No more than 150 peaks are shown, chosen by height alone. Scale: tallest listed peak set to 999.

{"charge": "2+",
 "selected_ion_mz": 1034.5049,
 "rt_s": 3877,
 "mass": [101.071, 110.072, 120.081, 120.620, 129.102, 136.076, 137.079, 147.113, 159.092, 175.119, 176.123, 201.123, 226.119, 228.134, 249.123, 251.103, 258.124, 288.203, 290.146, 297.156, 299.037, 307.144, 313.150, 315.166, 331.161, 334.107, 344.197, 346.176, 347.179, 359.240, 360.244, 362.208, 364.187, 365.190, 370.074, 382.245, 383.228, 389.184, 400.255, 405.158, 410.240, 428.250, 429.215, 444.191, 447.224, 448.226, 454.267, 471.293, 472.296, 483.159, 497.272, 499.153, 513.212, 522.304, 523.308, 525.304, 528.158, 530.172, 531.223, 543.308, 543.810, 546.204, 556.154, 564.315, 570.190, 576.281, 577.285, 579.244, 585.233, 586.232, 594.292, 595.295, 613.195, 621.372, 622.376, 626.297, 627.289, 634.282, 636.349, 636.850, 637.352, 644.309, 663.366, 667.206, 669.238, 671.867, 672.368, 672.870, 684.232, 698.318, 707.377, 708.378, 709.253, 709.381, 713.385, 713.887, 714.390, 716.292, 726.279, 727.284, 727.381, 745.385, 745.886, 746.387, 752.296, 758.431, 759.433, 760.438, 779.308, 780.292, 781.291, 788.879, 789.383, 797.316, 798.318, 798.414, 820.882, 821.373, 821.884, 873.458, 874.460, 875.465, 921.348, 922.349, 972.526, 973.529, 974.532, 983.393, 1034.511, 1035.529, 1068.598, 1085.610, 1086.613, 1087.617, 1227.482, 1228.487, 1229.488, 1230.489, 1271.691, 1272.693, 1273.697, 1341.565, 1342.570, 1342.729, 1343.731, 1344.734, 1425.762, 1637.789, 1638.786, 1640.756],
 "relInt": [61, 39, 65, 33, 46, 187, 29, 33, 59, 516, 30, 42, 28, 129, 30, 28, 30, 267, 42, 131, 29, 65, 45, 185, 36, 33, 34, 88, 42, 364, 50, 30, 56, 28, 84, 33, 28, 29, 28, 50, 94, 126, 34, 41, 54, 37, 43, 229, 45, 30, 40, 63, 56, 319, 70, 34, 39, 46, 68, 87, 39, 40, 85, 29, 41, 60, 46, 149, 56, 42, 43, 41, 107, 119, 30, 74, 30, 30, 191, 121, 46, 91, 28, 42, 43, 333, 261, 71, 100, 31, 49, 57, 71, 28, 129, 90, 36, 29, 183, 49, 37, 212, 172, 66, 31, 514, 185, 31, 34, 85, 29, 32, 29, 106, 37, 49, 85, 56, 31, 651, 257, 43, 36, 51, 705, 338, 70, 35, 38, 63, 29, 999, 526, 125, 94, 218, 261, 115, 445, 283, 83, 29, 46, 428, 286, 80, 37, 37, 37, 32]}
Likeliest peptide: LNSLC(triox)M(ox)AWLVDHVYAIR (very likely)
Modifications: trioxidation on C5 and oxidation on M6 | Elemental formula: C91H142N24O27S2 | Theoretical neutral mass: 2066.9918 Da | Matched intensity: 75% | Backbone bonds with an ion: 15 of 16 | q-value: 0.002 | Neutral mass: 2066.995 Da
Peak annotations: 110.072 -> imm. H, 136.076 -> imm. Y, 137.079 -> imm. Y iso1, 159.092 -> imm. W, 175.119 -> y1, 176.123 -> y1 iso1, 201.123 -> int. SL, 228.134 -> b2, 258.124 -> int. AW, 288.203 -> y2, 297.156 -> b3-18, 299.037 -> int. C(triox)M(ox), 315.166 -> b3, 359.240 -> y3, 360.244 -> y3 iso1, 370.074 -> int. C(triox)M(ox)A, 400.255 -> a4, 405.158 -> int. M(ox)AW, 410.240 -> b4-18, 428.250 -> b4, 483.159 -> int. LC(triox)M(ox)A, 499.153 -> int. SLC(triox)M(ox), 522.304 -> y4, 523.308 -> y4 iso1, 543.308 -> y9^2, 543.810 -> y9^2 iso1, 556.154 -> int. C(triox)M(ox)AW, 579.244 -> b5, 621.372 -> y5, 622.376 -> y5 iso1, 636.349 -> y10^2, 636.850 -> y10^2 iso1, 637.352 -> y10^2 iso2, 671.867 -> y11^2, 672.368 -> y11^2 iso1, 672.870 -> y11^2 iso2, 709.253 -> b6-17, 713.385 -> y12-64^2, 713.887 -> y12-64^2 iso1, 714.390 -> y12-64^2 iso2, 726.279 -> b6, 727.284 -> b6 iso1, 745.385 -> y12^2, 745.886 -> y12^2 iso1, 746.387 -> y12^2 iso2, 758.431 -> y6, 759.433 -> y6 iso1, 760.438 -> y6 iso2, 779.308 -> b7-18, 780.292 -> b7-17, 781.291 -> b7-17 iso1, 788.879 -> y13-64^2, 789.383 -> y13-64^2 iso1, 797.316 -> b7, 798.318 -> b7 iso1, 820.882 -> y13^2, 873.458 -> y7, 874.460 -> y7 iso1, 875.465 -> y7 iso2, 972.526 -> y8, 973.529 -> y8 iso1, 974.532 -> y8 iso2, 983.393 -> b8, 1085.610 -> y9, 1086.613 -> y9 iso1, 1087.617 -> y9 iso2, 1271.691 -> y10, 1272.693 -> y10 iso1, 1273.697 -> y10 iso2, 1342.729 -> y11, 1343.731 -> y11 iso1, 1344.734 -> y11 iso2, 1425.762 -> y12-64, 1640.756 -> y13

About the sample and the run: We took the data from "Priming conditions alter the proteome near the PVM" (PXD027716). Taxon: Mus musculus. Recorded for this sample: strain: T. gondii ME49 expressing GFP and luciferase; material: bone marrow-derived dendritic cells; treatment: Toxoplasma gondii infection; time: 2 h post-infection. The enzyme used for digestion was trypsin. Setup: Q Exactive HF, HCD.